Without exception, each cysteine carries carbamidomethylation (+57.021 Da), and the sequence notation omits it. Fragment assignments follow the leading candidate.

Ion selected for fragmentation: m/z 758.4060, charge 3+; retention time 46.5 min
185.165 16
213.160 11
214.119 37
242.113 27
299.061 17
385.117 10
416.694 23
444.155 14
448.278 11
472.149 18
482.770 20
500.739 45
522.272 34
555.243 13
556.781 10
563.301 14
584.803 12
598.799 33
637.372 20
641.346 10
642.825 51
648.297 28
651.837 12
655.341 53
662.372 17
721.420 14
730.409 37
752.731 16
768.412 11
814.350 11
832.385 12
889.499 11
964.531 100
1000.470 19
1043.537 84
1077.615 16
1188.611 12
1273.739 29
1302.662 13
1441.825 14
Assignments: y7 (768.412); y9 (964.531); y9 2+ (482.770); y10 (1077.615); y12 (1273.739); y12 2+ (637.372); y14 (1441.825); y14 2+ (721.420); b5 (648.297); b7 (832.385); b7 2+ (416.694); b9 (1000.470); b9 2+ (500.739); b11 2+ (598.799); b12 2+ (655.341); parent-NH3 3+ (752.731); internal-VL-CO (185.165); internal-VL (213.160); internal-VN (214.119)
First choice: (carb)-RHSSHPSPAPVLPVNALGHTR (fairly confident, 90%)
Mods: carbamylation on the N-terminus
Molecular formula: C98H157N35O28
From protein: Autism susceptibility gene 2 protein (AUTS2, Q8WXX7)
Observed mass: 2272.196 Da
Order not fixed by the main ion series: R1-H5, P6-S7, P8-A9, P10-V11, P13-V14, N15-R21

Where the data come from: The sample material stems from Homo sapiens. Recorded for this sample: strain: U2OS; extract: His10-SUMO-2 conjugate purification (denaturing). The proteins underwent trypsin digestion. How were the ions fragmented? By HCD.